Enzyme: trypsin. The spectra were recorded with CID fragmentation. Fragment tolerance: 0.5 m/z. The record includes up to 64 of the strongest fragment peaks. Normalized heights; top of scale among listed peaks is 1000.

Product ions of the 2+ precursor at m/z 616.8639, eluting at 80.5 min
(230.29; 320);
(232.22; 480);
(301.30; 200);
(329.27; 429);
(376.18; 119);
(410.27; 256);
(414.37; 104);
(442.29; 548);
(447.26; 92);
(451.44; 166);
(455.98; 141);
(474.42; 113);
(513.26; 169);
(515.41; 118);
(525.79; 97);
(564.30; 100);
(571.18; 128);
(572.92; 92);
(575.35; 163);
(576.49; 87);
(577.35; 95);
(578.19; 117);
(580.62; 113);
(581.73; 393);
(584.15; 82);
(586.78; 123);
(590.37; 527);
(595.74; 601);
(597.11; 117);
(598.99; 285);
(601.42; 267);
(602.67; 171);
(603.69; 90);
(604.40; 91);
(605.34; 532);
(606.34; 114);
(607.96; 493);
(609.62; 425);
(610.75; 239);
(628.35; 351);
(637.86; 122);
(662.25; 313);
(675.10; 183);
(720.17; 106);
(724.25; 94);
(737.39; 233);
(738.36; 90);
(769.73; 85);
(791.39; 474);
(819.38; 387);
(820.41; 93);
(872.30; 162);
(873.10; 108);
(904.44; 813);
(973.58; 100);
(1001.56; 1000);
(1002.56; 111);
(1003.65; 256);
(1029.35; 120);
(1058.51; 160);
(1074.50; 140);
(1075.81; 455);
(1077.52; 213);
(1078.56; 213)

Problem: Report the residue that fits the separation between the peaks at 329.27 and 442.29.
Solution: The gap amounts to 113.02; the matching residue is leucine or isoleucine (L/I) at residue mass 113.08.

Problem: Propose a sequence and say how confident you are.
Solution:
1. [TMT6plex]-VLYGPLEGR - 99%

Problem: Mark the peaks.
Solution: 1001.56: b7 | 904.44: y8 | 442.29: b2 | 605.34: b3 | 607.96: p-H2O++ | 232.22: y2 | 791.39: y7 | 329.27: b1 | 628.35: y6 | 662.25: b4 | 301.30: a1 | 1058.51: b8 | 571.18: y5 | 606.34: b3 M+1 | 1002.56: b7 M+1 | 414.37: a2 | 973.58: a7 | 577.35: a3